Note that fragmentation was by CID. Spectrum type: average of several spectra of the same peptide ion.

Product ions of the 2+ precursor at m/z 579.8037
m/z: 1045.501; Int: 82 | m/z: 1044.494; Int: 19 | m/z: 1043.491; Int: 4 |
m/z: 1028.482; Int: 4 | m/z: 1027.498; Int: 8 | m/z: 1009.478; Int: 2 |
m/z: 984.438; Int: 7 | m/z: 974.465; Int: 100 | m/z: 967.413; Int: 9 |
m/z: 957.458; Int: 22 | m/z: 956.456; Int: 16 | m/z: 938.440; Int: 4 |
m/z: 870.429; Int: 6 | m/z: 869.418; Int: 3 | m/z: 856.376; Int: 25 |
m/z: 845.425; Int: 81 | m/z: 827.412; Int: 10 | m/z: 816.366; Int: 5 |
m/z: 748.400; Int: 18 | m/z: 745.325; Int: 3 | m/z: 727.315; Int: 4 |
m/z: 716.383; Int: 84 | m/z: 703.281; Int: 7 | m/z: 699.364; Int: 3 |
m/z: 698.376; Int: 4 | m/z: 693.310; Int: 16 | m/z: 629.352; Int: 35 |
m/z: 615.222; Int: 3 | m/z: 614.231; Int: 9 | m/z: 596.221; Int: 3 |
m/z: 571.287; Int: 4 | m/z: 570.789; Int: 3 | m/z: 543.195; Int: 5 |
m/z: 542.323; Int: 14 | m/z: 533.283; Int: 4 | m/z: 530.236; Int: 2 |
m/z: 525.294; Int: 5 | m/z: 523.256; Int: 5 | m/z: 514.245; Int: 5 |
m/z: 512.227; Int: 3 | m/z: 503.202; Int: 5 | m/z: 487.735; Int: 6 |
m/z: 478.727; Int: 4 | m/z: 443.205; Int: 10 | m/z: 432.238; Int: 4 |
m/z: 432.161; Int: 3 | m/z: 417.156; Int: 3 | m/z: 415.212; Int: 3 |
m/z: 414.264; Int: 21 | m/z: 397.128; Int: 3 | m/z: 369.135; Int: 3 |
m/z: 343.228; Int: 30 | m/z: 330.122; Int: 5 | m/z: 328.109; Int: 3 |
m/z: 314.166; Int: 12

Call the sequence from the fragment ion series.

A precursor at m/z 579.8037 with charge 2+ means a neutral mass of 1157.593 Da.

Reading the y ions from the C-terminus, with water plus a proton (19.018) as the start:
y 343.228: +324.210 = a gap of unknown composition
y 414.264: +71.036 = A
y 542.323: +128.059 = Q
y 629.352: +87.029 = S
y 716.383: +87.031 = S
y 845.425: +129.042 = E
y 974.465: +129.040 = E
y 1045.501: +71.036 = A
From the final y ion to the whole peptide (MH+): 113.10 = L/I

b ladder (N-terminus first), start = proton (1.007):
b 314.166: +313.159 = a gap of unknown composition
b 443.205: +129.039 = E
b 530.236: +87.031 = S
b 745.325: +215.089 = a mass that would fit N + T, or Q + S
b 816.366: +71.041 = A
The gap from the last b ion to the whole peptide (MH+, less water) is 324.22, which corresponds to a gap of unknown composition

Combined: LAEESSQA[324.210 Da]. These steps give only the mass of each gap. L = Leu or Ile.

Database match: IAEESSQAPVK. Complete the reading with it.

The gap of 324.210 is PVK, calculated 324.216.
The whole peptide comes to 1157.593 Da, against 1157.593 measured.

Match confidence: 99%
Interpreted peaks:
- b3, 314.166
- int AEE, 330.122
- y3, 343.228
- y4, 414.264
- a4, 415.212
- int AEES, 417.156
- int ESSQ, 432.161
- b4, 443.205
- y9-H2O(2+), 478.727
- y9(2+), 487.735
- b5-H2O, 512.227
- y10-H2O(2+), 514.245
- y10(2+), 523.256
- y5-NH3, 525.294
- b5, 530.236
- y5, 542.323
- p-H2O(2+), 570.789
- p-NH3(2+), 571.287
- y6, 629.352
- y7-H2O, 698.376
- y7, 716.383
- b7-H2O, 727.315
- b7, 745.325
- b8, 816.366
- y8-H2O, 827.412
- y8, 845.425
- y9-H2O, 956.456
- y9, 974.465
- y10-H2O, 1027.498
- y10-NH3, 1028.482
- y10, 1045.501